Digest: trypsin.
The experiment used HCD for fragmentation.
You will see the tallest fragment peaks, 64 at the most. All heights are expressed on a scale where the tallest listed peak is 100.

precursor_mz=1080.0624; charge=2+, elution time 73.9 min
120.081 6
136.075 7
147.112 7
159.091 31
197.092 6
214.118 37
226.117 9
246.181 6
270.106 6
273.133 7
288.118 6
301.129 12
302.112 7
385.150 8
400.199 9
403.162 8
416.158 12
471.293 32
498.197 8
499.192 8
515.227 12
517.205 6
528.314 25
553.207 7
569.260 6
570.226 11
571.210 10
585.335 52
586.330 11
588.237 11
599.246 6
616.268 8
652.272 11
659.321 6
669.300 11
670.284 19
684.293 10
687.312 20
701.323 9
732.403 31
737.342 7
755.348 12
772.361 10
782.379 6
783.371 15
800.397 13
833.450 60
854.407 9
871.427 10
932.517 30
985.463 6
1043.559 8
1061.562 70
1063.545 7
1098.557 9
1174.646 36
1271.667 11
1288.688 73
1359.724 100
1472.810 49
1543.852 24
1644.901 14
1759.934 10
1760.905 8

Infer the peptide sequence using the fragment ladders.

With a charge of 2+, the precursor at m/z 1080.0624 amounts to 2158.110 Da as a neutral molecule.

y ladder, starting at 19.018 for water plus a proton, read from the C-terminus:
y1 147.112: +128.094 = K
y2 246.181: +99.069 = V
y4 471.293: +225.112 = a gap, perhaps P + Q
y5 528.314: +57.021 = G
y6 585.335: +57.021 = G
y7 732.403: +147.068 = F
y8 833.450: +101.047 = T
y9 932.517: +99.067 = V
y10 1061.562: +129.045 = E
y11 1174.646: +113.084 = L/I
y12 1288.688: +114.042 = N
y13 1359.724: +71.036 = A
y14 1472.810: +113.086 = L/I
y15 1543.852: +71.042 = A
y16 1644.901: +101.049 = T
y17 1759.934: +115.033 = D
Going from the last y ion to the whole peptide (MH+): 399.18 = a gap of unknown composition

b ladder, starting at 1.007 for a proton, read from the N-terminus:
b2 214.118: +213.111 = a gap, perhaps G + R, or N + V
b3 400.199: +186.081 = W
b4 515.227: +115.028 = D
b5 616.268: +101.041 = T
b6 687.312: +71.044 = A
b7 800.397: +113.085 = L/I
b8 871.427: +71.030 = A
b9 985.463: +114.036 = N
b10 1098.557: +113.094 = L/I

From these steps alone: (213.111 Da)WDTALANLEVTFGG(225.112 Da)VK. Leu and Ile weigh the same, so both are written L.

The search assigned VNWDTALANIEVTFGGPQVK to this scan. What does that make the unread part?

- VN: calculated 213.111, observed 213.111
- PQ: calculated 225.111, observed 225.112
Total: 2158.106 Da calculated, 2158.110 Da from the precursor.

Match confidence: near certain, 99%
Assignments:
imm(F)	120.081
y1	147.112
imm(W)	159.091
b2-NH3	197.092
b2	214.118
PQ internal	226.117
y2	246.181
DTA-H2O internal	270.106
NW-CO internal	273.133
DTA internal	288.118
NW internal	301.129
WD internal	302.112
WDT-H2O internal	385.150
b3	400.199
WDT internal	403.162
NWD internal	416.158
y4	471.293
b4-NH3	498.197
b4	515.227
NWDT internal	517.205
y5	528.314
y6	585.335
b5-NH3	599.246
b5	616.268
b6-H2O	669.300
b6-NH3	670.284
b6	687.312
y7	732.403
b7-H2O	782.379
b7-NH3	783.371
b7	800.397
y8	833.450
b8-NH3	854.407
b8	871.427
y9	932.517
b9	985.463
y10-H2O	1043.559
y10	1061.562
b10	1098.557
y11	1174.646
y12-NH3	1271.667
y12	1288.688
y13	1359.724
y14	1472.810
y15	1543.852
y16	1644.901
y17	1759.934